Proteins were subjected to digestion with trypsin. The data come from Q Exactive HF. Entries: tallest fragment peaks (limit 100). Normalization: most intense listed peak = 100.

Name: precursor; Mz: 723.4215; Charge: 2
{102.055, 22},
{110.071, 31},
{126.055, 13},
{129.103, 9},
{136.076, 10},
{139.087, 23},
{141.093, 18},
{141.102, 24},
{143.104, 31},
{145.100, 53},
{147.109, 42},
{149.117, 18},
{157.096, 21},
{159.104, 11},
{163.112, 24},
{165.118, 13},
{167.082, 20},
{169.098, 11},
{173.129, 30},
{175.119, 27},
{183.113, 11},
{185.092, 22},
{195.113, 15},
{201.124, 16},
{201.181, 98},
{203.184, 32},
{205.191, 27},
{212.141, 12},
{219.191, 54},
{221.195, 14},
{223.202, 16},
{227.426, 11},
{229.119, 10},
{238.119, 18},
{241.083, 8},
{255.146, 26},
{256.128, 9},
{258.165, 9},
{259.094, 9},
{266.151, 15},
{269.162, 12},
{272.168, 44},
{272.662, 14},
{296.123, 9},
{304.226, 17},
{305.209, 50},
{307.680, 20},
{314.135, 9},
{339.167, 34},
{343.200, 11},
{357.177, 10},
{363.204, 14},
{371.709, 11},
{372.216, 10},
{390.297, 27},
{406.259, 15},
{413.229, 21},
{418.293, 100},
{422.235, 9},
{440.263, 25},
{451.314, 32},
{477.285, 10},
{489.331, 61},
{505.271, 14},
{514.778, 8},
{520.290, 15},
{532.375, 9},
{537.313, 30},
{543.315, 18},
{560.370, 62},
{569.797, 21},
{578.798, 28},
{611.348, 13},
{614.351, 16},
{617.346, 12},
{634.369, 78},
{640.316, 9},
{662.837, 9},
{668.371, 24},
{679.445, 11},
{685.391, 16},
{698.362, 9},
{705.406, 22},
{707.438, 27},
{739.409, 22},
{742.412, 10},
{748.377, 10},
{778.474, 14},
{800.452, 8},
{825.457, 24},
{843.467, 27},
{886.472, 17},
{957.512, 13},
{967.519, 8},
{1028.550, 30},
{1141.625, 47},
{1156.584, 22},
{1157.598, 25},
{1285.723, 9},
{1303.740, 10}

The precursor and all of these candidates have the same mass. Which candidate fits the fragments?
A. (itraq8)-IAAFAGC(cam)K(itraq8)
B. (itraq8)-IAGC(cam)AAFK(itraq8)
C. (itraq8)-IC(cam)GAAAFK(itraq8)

Option A, (itraq8)-IAAFAGC(cam)K(itraq8). Matches (b and y ions) = 13 for A, 6 for B and 5 for C.

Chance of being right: 0.99
Peak labels:
mz,ion
451.314,y1
611.348,y2
668.371,y3
739.409,y4
886.472,y5
957.512,y6
1028.550,y7
514.778,y7++
418.293,b1
489.331,b2
560.370,b3
707.438,b4
778.474,b5
390.297,a1
532.375,a3
679.445,a4
Likely interfering peptide: (itraq8)-THAAGTPSEPSATVTVEELAPPPAPR, 4+, precursor 722.63. Ions: y1 175.119, y4 440.263, y5 537.313, b2 543.315, b3 614.351, y6 634.369, b4 685.391, y7 705.406, b5 742.412, b6 843.467, b9 1156.584